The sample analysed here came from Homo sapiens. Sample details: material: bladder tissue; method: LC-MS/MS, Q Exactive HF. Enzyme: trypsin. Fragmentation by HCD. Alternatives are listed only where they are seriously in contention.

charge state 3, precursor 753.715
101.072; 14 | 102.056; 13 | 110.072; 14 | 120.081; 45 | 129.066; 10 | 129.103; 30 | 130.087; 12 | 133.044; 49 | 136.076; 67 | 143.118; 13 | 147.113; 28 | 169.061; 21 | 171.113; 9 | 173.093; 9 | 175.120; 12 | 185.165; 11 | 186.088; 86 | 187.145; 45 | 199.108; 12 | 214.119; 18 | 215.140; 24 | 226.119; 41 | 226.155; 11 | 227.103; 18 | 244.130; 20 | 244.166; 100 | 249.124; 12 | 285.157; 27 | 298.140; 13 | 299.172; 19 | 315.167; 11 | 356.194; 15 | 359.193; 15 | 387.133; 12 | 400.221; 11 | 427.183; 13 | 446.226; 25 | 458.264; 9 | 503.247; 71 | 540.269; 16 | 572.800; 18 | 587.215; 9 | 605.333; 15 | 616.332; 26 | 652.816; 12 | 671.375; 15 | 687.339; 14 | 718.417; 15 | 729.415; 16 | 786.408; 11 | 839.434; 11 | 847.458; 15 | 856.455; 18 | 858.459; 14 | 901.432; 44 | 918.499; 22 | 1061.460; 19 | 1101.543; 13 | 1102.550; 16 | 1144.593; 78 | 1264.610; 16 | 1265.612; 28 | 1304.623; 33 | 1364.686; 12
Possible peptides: {"GQLTTAVNAVC(cam)PEAELFVDPK": 0.99}
PTMs: carbamidomethylation on C11 | Molecular formula: C99H159N25O33S | Backbone bonds with an ion: 15 of 20 | Source protein: Probable ATP-dependent RNA helicase DHX37 (DHX37, Q8IY37) | Residues: 893-913 | Observed mass: 2258.123 Da | Order not fixed by the main ion series: G1-Q2, T5-V7, N8-A9, P12-E13
Matched peaks: y2 (244.166), b2 (186.088), y10 (1144.593), immonium C(cam) (133.044), internal LT-28 (187.145), immonium F (120.081), y11 (1304.623), y1-18 (129.103), y1 (147.113), internal AVN (285.157), internal LT (215.140), y8 (918.499), b2-17 (169.061), b3 (299.172), y10(2+) (572.800), b9 (856.455), internal PE (227.103), internal VN (214.119), internal PEAEL (540.269), y6 (718.417), internal AVNA (356.194), y5 (605.333), y3 (359.193), y7 (847.458), b7 (671.375), internal PEAELF (687.339), immonium Q (101.072), internal PEA (298.140), internal PEAE (427.183), immonium E (102.056), internal AV-28 (143.118), internal C(cam)PE (387.133), internal PE-28 (199.108), y1-17 (130.087), y11(2+) (652.816), b9-17 (839.434), y2-18 (226.155), b4 (400.221), y4 (458.264), internal TA (173.093), internal AV (171.113)